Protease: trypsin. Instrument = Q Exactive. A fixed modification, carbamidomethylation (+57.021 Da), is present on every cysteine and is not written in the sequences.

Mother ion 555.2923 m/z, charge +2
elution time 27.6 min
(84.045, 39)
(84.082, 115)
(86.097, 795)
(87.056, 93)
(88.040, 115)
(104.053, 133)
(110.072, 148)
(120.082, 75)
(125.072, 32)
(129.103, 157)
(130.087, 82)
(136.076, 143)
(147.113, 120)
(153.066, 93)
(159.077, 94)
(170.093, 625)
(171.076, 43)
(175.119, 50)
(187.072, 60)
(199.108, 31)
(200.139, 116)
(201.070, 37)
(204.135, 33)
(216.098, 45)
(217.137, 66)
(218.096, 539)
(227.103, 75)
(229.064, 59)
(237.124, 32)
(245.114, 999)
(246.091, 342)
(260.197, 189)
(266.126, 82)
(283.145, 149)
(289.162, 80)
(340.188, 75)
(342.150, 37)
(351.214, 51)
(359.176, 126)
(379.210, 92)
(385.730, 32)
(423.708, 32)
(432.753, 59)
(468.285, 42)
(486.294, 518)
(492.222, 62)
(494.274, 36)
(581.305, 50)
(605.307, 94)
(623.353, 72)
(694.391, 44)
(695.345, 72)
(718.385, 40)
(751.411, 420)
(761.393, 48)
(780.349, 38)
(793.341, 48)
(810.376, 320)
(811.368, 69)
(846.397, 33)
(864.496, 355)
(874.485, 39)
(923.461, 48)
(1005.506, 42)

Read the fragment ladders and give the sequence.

The precursor ion at m/z 555.2923 carries charge 2+, so its neutral mass is 1108.570 Da.

In the y series, reading runs from the C-terminus and begins at water plus a proton (19.018):
y1 147.113: +128.095 = K
y2 260.197: +113.084 = L/I
y4 486.294: +226.097 = a gap that may be E + P (this step gives no order)
y5 623.353: +137.059 = H
y6 694.391: +71.038 = A
y7 751.411: +57.020 = G
y8 864.496: +113.085 = L/I
End of the y ladder to MH+: 245.08 = a gap that may be M + N (this step gives no order)

b series (read from the N-terminus; start 1.007, a proton):
b2 246.091: +245.084 = a gap that may be M + N (this step gives no order)
b3 359.176: +113.085 = L/I

Combined: (245.084 Da)LGAH(226.097 Da)LK. These steps give only the mass of each gap. Any L could be I.

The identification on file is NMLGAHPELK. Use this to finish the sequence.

245.084: NM, 245.083 by calculation
226.097: PE, 226.095 by calculation
The whole peptide comes to 1108.570 Da, against 1108.570 measured.

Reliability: 99%
Matched peaks: L/I immonium (86.097), a2 (218.096), y4 (486.294), y7 (751.411), y8 (864.496), b2 (246.091), y2 (260.197), y1-18 (129.103), H immonium (110.072), M immonium (104.053), b3 (359.176), y1 (147.113), K-17 immonium (84.082), a1 (87.056), LGAH internal (379.210), y1-17 (130.087), GAH internal (266.126), PEL internal (340.188), PE internal (227.103), y5 (623.353), b2-17 (229.064), y8^2 (432.753), y6 (694.391), y4-18 (468.285), E-18 immonium (84.045), b3-17 (342.150), PE-28 internal (199.108)